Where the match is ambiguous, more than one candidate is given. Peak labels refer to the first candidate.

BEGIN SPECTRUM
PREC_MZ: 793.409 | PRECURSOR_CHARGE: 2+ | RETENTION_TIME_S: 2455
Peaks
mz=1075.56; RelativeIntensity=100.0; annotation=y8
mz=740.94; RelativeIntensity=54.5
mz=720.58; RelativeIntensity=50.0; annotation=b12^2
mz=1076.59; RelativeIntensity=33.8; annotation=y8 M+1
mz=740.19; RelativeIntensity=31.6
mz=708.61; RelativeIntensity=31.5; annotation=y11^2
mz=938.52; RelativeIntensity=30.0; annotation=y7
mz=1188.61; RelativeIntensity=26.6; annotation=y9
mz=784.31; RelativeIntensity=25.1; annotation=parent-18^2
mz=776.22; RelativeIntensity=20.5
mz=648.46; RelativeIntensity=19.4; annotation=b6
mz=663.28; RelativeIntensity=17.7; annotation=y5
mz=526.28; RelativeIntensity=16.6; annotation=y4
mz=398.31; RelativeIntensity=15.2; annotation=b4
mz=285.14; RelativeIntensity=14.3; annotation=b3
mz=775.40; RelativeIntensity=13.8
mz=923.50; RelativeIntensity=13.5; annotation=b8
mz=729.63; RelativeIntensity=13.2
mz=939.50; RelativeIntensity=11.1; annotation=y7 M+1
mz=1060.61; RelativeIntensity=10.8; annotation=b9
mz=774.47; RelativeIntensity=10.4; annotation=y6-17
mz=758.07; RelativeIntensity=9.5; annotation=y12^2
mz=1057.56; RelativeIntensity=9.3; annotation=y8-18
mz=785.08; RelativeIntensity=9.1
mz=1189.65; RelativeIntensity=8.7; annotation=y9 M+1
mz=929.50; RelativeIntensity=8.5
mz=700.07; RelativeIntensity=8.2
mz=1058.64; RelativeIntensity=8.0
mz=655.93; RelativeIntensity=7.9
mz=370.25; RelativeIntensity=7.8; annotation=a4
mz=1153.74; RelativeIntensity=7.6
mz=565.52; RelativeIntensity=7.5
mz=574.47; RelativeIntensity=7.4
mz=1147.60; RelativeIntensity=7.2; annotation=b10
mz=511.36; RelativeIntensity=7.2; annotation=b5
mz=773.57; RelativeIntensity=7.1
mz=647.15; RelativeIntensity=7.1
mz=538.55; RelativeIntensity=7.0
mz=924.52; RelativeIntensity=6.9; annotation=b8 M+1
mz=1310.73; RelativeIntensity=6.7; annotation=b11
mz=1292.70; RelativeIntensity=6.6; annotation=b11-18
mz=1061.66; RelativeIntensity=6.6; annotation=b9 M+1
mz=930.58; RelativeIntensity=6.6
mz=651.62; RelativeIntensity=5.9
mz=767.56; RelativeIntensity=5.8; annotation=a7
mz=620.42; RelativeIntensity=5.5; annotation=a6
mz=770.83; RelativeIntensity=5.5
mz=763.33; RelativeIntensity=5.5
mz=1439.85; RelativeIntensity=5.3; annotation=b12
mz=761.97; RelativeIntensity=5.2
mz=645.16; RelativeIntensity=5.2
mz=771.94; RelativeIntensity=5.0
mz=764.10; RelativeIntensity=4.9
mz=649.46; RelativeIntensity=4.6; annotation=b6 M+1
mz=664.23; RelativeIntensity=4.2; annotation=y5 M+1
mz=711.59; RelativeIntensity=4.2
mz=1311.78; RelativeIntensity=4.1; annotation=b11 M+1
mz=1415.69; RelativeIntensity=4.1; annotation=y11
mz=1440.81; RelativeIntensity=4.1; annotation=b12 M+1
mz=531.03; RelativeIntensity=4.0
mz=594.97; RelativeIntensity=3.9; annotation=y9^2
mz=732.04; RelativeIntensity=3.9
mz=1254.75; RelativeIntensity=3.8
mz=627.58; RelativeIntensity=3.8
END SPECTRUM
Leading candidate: AVNLIHFQHSYEK
Chance of being right: 0.99
Mods: none
Intensity explained: 66%
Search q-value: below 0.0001
Protein: Fibrinogen-binding protein (NWMN_1066, A0A0H3KCA1)
Observed mass: 1584.803 Da

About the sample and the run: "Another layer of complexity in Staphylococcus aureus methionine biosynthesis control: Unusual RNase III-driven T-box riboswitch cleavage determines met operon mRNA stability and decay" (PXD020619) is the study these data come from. The specimen is from Staphylococcus aureus subsp. aureus str. Newman. Sample details: strain: Newman; material: cells; medium: chemically defined medium without methionine; treatment: methionine addition after methionine deprivation; dose: 10 mM methionine; time: 60 min after methionine addition; method: Orbitrap Elite, label-free. Digestion of the proteins employed trypsin. Frag. method: CID. Expect fragment mass errors of up to 0.5 m/z.